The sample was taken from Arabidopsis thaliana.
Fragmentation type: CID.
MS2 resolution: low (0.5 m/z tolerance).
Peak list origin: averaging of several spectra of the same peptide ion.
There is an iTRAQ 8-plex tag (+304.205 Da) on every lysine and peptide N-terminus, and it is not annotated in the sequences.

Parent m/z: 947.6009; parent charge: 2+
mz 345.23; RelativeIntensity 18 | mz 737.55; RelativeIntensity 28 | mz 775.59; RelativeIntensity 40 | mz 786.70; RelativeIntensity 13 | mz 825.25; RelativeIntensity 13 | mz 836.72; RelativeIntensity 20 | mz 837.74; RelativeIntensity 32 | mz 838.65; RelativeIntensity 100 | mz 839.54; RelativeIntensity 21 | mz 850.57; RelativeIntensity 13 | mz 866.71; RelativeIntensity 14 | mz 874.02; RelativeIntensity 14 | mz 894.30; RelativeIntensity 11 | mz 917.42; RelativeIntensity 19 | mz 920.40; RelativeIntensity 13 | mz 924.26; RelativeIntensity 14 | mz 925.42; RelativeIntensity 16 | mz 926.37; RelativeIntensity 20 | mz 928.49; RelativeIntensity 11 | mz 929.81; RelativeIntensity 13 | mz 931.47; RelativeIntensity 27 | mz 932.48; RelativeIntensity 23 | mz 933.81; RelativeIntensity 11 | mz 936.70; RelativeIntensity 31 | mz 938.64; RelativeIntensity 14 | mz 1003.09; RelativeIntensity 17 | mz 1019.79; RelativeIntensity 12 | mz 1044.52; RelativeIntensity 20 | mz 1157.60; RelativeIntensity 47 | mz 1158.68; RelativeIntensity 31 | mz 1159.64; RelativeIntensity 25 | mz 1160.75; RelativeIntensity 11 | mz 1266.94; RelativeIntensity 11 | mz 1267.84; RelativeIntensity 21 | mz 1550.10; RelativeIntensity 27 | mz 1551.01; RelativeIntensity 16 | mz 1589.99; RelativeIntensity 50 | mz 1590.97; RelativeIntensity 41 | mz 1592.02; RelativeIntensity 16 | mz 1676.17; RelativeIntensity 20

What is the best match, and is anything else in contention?
KLLGVTTLDVAR - very high, 99%

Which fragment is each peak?
345.23 y(3), 737.55 b(1), 775.59 y(7), 825.25 b(10)^2+, 850.57 b(2), 931.47 y(9), 938.64 precursor-H2O^2+, 1044.52 y(10), 1157.60 y(11), 1158.68 y(11) M+1, 1550.10 b(9), 1551.01 b(9) M+1